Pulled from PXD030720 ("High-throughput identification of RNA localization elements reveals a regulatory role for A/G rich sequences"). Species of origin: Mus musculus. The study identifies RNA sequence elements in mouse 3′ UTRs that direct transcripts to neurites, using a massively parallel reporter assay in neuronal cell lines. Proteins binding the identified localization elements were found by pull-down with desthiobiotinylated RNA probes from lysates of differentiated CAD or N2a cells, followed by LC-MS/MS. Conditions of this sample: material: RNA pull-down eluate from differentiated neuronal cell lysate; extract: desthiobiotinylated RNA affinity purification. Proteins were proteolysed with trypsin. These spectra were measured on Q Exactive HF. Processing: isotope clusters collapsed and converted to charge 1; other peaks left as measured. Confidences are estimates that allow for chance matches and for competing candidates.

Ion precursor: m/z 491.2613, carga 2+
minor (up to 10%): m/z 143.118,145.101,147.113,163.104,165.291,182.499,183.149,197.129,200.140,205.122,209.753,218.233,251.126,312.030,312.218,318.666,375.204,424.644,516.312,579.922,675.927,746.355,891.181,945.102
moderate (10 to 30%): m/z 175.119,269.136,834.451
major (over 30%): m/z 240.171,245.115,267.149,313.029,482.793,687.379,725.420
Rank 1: FFGNILDR
Assignment confidence: fairly confident
Close rivals: none close
Modifications: none; Molecular formula: C46H68N12O12; Intensity explained: 37%; Backbone bonds with an ion: 4 of 7; Taxon: Mus musculus; Residues whose order the peaks leave open: G3-N4, I5-D7
Fragment annotation:
y1	175.12
y4	516.31
y6	687.38
y7	834.45
a2	267.15